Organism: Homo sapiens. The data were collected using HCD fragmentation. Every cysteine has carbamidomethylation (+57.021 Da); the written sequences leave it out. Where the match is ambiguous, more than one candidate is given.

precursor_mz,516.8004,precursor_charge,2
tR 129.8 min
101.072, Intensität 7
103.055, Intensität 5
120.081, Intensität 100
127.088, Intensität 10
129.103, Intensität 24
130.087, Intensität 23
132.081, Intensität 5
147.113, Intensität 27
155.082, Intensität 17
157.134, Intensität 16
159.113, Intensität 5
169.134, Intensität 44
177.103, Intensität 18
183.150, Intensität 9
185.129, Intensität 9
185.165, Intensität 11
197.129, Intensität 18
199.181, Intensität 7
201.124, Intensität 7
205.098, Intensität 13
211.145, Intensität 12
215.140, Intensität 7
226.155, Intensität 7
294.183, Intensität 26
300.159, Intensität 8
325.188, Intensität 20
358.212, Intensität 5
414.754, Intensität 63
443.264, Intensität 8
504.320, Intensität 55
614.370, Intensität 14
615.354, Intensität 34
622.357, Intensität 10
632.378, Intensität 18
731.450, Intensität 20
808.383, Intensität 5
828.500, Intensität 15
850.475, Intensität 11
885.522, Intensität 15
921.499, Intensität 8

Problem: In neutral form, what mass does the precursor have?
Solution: 1031.586 Da = 2 × (m/z − 1.00728).

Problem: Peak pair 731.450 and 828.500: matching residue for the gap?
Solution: Measured gap 97.050 versus residue mass 97.053: a match to proline (P).

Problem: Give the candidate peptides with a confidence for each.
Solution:
1. FGPVQPLFK (confidence 99%)

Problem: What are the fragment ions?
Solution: 147.11 -> y1 +K; 294.18 -> y2 +F; 504.32 -> y4 +PL; 632.38 -> y5 +Q; 731.45 -> y6 +V; 828.50 -> y7 +P; 414.75 -> y7^2; 885.52 -> y8 +G; 443.26 -> y8^2; 205.10 -> b2 +FG; 129.10 -> y1-H2O; 130.09 -> y1-NH3; 615.35 -> y5-NH3; 177.10 -> a2; 127.09 -> int. GP-CO; 155.08 -> int. GP; 169.13 -> int. PV-CO; 183.15 -> int. PL-CO; 197.13 -> int. PV; 211.15 -> int. PL; 325.19 -> int. PVQ; 358.21 -> int. PLF; 101.07 -> imm. Q; 120.08 -> imm. F

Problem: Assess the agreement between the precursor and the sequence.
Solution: Error +5.7 ppm vs. calculated m/z 516.7975.

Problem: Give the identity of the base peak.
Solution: The signal at m/z 120.081 corresponds to imm. F, namely the immonium ion of phenylalanine.